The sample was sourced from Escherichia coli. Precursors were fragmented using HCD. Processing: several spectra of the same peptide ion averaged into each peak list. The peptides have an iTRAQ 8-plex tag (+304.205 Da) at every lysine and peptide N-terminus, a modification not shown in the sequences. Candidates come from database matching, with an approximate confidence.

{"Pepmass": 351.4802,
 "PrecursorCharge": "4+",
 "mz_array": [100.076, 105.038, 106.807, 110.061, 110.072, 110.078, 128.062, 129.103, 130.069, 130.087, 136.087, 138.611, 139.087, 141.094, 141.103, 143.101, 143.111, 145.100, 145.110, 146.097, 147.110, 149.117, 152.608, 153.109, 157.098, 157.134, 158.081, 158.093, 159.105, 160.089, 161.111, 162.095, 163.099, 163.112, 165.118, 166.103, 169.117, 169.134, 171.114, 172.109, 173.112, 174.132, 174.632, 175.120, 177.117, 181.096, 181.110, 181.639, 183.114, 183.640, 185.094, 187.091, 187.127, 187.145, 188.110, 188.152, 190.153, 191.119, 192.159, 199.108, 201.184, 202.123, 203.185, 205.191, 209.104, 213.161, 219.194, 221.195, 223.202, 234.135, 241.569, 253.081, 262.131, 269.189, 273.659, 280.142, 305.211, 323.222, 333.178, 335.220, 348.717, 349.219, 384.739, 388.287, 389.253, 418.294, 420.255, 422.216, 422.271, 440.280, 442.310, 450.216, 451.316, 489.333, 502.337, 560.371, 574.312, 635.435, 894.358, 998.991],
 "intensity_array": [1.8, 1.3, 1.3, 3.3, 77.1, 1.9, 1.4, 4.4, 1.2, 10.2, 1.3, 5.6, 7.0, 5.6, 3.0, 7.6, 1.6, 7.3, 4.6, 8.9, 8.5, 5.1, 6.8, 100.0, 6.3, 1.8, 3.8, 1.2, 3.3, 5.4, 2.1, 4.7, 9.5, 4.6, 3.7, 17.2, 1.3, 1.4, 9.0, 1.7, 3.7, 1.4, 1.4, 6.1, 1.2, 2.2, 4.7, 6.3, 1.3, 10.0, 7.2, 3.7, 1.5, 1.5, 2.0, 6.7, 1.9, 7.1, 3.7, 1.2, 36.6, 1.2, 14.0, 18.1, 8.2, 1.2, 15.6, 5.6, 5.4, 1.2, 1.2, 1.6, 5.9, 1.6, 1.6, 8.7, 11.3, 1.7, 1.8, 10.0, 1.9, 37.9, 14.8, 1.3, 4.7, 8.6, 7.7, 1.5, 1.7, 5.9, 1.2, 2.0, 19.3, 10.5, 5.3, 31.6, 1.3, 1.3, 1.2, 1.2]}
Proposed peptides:
1) LAAHAAIK [high, 99%]
Bonds covered: 7 of 7; From protein: Adenylosuccinate lyase (purB, P0AB89); Residues whose order the peaks leave open: none
Peaks accounted for: immonium H = 110.07 | b4(2+) = 349.22 | b3 = 560.37 | y1 = 451.32 | b5(2+) = 384.74 | cleaved tag = 305.21 | b2 = 489.33 | internal-AAH = 280.14 | b1 = 418.29 | b6(2+) = 420.26 | y5(2+) = 422.27 | y3 = 635.44